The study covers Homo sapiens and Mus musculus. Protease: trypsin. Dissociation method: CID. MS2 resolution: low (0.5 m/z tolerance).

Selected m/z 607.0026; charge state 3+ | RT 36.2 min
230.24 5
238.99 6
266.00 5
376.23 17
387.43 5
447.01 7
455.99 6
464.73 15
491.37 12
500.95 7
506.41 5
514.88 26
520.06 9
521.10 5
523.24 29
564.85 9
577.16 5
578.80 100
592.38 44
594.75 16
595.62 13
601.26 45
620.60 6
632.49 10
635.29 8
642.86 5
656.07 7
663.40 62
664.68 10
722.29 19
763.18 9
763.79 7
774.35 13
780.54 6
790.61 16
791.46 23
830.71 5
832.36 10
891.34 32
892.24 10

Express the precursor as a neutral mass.
1817.986 Da, i.e. (m/z − 1.00728) × 3.

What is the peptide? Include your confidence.
[TMT6plex]-FAALMQHQATDK[TMT6plex]
Conf.: 99%
Not ruled out: none

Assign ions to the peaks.
376.23 [y1] | 455.99 [y6-H2O++] | 464.73 [y6++] | 491.37 [y2 or a3] | 514.88 [b7++] | 578.80 [b8++] | 592.38 [y3] | 594.75 [y8++] | 601.26 [p-H2O+++] | 632.49 [b4] | 656.07 [b10-H2O++] | 663.40 [y4] | 664.68 [b10++] | 722.29 [b11++ or y11++] | 774.35 [y5-NH3] | 791.46 [y5] | 891.34 [b6] | 892.24 [b6 M+1]